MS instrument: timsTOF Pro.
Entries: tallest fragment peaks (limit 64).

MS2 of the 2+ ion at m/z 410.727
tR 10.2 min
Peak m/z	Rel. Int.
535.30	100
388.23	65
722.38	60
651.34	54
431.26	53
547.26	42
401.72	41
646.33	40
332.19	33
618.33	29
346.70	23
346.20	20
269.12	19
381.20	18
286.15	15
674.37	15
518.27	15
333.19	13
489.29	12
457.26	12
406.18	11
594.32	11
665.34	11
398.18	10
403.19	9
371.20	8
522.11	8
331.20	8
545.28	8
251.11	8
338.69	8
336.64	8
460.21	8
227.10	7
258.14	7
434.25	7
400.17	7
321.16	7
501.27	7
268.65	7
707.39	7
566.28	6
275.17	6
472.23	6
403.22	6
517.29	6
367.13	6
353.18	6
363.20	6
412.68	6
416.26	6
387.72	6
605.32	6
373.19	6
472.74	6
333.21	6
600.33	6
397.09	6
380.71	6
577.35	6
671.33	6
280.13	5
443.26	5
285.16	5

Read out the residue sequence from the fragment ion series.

The uncharged mass of the precursor at m/z 410.727 (2+) is 819.439 Da.

The y series goes from the C-terminus, and its starting value is water plus a proton (19.018):
y(n) 331.20: +312.18 = a gap of unknown composition
y(n) 388.23: +57.03 = G
y(n) 535.30: +147.07 = F
The gap from the last y ion to the whole peptide (MH+) is 285.15, which corresponds to a gap that fits E + R, or V + W (order open)

Reading from the N-terminal end, the b series starts at a proton (1.007):
b2 286.15: +285.14 = a gap that fits E + R, or V + W (order open)
b(n) 547.26: +261.11 = a gap that fits F + N (order open)
b(n) 646.33: +99.07 = V
Remainder from the last b ion to MH+ minus water: 156.11 = R

b 547.26 plus y 331.20 differs from the neutral mass plus two protons by 57.01 = G

Together the steps give <gap 285.14>FGGVR, with each open stretch written as its mass.

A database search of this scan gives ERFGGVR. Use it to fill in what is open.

ER accounts for the 285.14 gap (calc. 285.144).
The whole peptide comes to 819.435 Da, against 819.439 measured.

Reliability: 99%
Assignments: 269.12 b2-NH3; 286.15 b2; 331.20 y3; 346.20 y6++; 371.20 y4-NH3; 388.23 y4; 401.72 parent-H2O++; 472.23 b4-H2O; 518.27 y5-NH3; 535.30 y5; 547.26 b5; 618.33 a6; 646.33 b6; 674.37 y6-NH3